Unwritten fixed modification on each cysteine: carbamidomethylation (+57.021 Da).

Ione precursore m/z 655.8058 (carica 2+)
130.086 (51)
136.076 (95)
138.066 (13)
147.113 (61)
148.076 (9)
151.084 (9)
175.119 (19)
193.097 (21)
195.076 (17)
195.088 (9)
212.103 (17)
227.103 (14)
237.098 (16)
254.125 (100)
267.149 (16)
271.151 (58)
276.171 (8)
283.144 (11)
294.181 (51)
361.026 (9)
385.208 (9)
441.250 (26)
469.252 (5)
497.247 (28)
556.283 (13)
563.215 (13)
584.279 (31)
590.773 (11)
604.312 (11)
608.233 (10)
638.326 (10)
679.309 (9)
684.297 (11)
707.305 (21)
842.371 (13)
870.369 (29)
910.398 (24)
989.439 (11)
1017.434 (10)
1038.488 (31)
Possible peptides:
1) NRPESVYFFK, carrying an aluminium ion in place of three protons (+23.958 Da) at an undetermined site, probability 90%
Ion assignments: {"y1-NH3": 130.086, "imm(Y)": 136.076, "y1": 147.113, "b2-NH3": 254.125, "b2": 271.151, "y2-H2O": 276.171, "y2": 294.181, "y3": 441.250, "y4": 604.312, "b5": 608.233, "a6": 679.309, "b6": 707.305, "a7": 842.371, "b7": 870.369, "a8": 989.439, "b8": 1017.434}

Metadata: The material is from Equus caballus. The study profiles the equine synovial fluid proteome to find protein markers that separate septic from non-septic joint disease, and osteoarthritis from osteochondrosis. Synovial fluid from clinically diagnosed horses and from healthy abattoir joints was compared by label-free quantitative proteomics. The runs here cover the healthy, osteoarthritis and osteochondrosis groups. The sample: material: synovial fluid; health: osteochondrosis; extract: ProteoMiner low-abundance protein enrichment, on-bead tryptic digest. Proteins were proteolysed with trypsin. Acquisition instrument: Q Exactive.